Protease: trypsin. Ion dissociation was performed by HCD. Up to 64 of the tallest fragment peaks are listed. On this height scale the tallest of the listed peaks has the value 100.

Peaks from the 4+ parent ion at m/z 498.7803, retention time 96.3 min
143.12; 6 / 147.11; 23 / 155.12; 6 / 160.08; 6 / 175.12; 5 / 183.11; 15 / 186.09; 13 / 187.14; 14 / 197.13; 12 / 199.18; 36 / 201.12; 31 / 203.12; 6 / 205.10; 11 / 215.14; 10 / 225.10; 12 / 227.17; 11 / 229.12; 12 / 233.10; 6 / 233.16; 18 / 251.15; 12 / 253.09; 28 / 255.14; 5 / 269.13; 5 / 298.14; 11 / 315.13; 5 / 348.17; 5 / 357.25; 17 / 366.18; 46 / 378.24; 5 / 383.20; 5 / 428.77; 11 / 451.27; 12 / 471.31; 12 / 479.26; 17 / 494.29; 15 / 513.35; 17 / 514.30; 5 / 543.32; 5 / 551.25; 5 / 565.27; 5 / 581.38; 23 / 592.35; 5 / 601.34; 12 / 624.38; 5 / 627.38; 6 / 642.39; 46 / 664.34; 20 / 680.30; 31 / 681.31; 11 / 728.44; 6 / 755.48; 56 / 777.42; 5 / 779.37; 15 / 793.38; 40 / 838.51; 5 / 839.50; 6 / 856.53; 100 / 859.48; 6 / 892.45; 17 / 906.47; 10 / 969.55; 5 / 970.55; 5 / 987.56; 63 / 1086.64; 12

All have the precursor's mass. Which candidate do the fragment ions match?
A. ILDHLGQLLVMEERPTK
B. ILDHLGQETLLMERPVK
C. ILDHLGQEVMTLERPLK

Candidate C.

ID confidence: 99%
Peak assignments: y1+ (147.11); internal-GQ (186.09); internal-TL-CO (187.14); internal-TL-H2O (197.13); a2+ (199.18); internal-LD-CO (201.12); internal-MT-CO (205.10); internal-TL (215.14); internal-DH-CO (225.10); b2+ (227.17); internal-LD (229.12); internal-MT (233.10); internal-HL (251.15); internal-DH (253.09); internal-GQE (315.13); y3+ (357.25); internal-LDH (366.18); y6++ (378.24); y7++ (428.77); a4+ (451.27); b4+ (479.26); y8++ (494.29); y4+ (513.35); b5+ (592.35); y5-H2O+ (624.38); y5+ (642.39); y6+ (755.48); b7+ (777.42); y7-H2O+ (838.51); y7-NH3+ (839.50); y7+ (856.53); b8+ (906.47); y8-H2O+ (969.55); y8-NH3+ (970.55); y8+ (987.56); y9+ (1086.64)